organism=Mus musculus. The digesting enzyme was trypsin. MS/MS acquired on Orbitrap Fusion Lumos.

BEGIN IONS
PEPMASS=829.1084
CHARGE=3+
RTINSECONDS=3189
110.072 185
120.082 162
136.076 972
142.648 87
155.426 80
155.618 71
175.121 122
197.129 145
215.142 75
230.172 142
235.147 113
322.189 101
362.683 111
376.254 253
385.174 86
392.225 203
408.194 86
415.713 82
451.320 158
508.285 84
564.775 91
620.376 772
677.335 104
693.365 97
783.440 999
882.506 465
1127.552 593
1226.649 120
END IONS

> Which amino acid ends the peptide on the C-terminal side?
Arginine [R].

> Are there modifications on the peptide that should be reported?
Modified: yes (a TMTpro tag on the N-terminus).

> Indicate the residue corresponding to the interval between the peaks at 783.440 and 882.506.
The step is 99.066; valine (V) has residue mass 99.068 and matches it.

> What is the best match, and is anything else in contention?
#1 [TMTpro]-APFYVITYVPAEHLEEFR - 0.99

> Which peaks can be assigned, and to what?
783.440 (b4), 136.076 (immonium Y), 620.376 (b3), 1127.552 (y9), 882.506 (b5), 376.254 (b1), 110.072 (immonium H), 120.082 (immonium F), 197.129 (internal VP), 175.121 (y1), 322.189 (y2), 693.365 (y5), 408.194 (internal PFY), 415.713 (y6^2+), 215.142 (internal IT)

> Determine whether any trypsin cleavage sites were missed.
Count: 0.